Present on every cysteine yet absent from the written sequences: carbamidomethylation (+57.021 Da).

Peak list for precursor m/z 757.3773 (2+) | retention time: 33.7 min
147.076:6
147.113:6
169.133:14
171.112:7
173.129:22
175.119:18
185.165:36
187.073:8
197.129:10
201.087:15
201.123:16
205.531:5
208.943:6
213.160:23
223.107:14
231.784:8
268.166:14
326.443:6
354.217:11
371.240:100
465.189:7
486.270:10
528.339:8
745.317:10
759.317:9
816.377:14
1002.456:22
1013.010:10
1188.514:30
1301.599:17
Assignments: 371.240 [y3] | 185.165 [a2] | 1188.514 [y11] | 213.160 [b2] | 1002.456 [y9] | 175.119 [y1] | 1301.599 [y12] | 169.133 [internal PV-CO] | 816.377 [y7] | 354.217 [y3-NH3] | 197.129 [internal PV] | 486.270 [y4] | 187.073 [internal GE] | 171.112 [internal LG]
Candidates, best first:
  LVLGEGEQSDDPVR [99%]
Formula: C63H104N18O25
Monoisotopic mass: 1512.7420 Da
Precursor error: -1.3 ppm
Bond coverage: 7 of 13
Organism: Madurella mycetomatis
Observed mass: 1512.740 Da

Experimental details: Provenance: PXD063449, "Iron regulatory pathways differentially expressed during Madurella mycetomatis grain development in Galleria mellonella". The sample was prepared from Madurella mycetomatis. Experimental condition: strain: MM55; material: mycelia; treatment: iron limitation; time: 7 days; medium: iron-deplete yeast nitrogen base with glucose and glutamine, pH 6.5; extract: SDS lysate, FASP tryptic digest. Proteins were subjected to digestion with trypsin. MS2 spectra: HCD, acquired on Q Exactive.